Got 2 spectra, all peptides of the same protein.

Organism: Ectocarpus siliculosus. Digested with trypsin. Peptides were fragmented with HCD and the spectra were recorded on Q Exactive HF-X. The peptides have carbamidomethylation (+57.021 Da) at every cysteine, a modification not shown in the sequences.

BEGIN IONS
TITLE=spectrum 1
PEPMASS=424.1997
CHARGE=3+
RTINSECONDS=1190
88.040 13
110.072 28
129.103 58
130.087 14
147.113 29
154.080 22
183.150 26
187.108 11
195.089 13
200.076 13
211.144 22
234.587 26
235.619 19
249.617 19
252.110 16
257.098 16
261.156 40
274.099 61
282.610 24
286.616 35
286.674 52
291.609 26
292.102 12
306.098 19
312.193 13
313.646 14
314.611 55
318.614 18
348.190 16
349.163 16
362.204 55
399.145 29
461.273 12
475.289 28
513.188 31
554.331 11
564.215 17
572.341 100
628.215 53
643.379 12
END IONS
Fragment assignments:
y1 +K: 147.113
y2 +N: 261.156
y3 +T: 362.204
y4 +L: 475.289
y5 +P: 572.341
y5(2+): 286.674
y6 +A: 643.379
b2 +HG: 195.089
b3 +G: 252.110
b4 +M[+15.9949]: 399.145
b4(2+): 200.076
b5 +N: 513.188
b5(2+): 257.098
b6 +D: 628.215
b6(2+): 314.611
y1-H2O: 129.103
y1-NH3: 130.087
y5-H2O: 554.331
b6-CH4SO: 564.215
b6-NH3(2+): 306.098
int. PL-CO: 183.150
int. PL: 211.144
int. PLT: 312.193
imm. D: 88.040
imm. H: 110.072
Possible identities:
#1 HGGM[+15.9949]NDAPLTNK | 99%

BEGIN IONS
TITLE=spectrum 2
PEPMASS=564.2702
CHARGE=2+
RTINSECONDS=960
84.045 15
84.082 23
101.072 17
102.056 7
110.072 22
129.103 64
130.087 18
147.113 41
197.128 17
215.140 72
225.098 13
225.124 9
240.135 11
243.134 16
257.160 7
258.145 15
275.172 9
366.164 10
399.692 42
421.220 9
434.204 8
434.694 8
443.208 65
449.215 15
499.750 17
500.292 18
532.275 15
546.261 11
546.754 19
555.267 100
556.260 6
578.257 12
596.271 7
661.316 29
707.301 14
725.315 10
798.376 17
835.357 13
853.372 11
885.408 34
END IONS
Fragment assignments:
y1 +K: 147.113
y2 +Q: 275.172
y4 +EQ: 532.275
y5 +E: 661.316
y6 +H: 798.376
y6(2+): 399.692
y7 +S: 885.408
y7(2+): 443.208
y8(2+) +L: 499.750
b2 +EL: 243.134
b5 +SHE: 596.271
b6 +E: 725.315
b7 +Q: 853.372
y1-H2O: 129.103
y1-NH3: 130.087
y2-H2O: 257.160
y2-NH3: 258.145
y7-H2O(2+): 434.204
y7-NH3(2+): 434.694
b2-H2O: 225.124
b4-H2O: 449.215
b5-H2O: 578.257
b6-H2O: 707.301
b7-H2O: 835.357
a1: 102.056
a2: 215.140
precursor-H2O(2+): 555.267
int. SH: 225.098
imm. E-H2O: 84.045
imm. K-NH3: 84.082
imm. Q: 101.072
imm. H: 110.072
Possible identities:
#1 ELSHEEQQK | 99%

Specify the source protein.
RNA-binding protein, putative (Esi_0208_0011, D7FQT7).

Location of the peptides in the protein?
ELSHEEQQK (48-56), HGGMNDAPLTNK (165-176).

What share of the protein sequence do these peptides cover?
Coverage 5% (21/462 residues).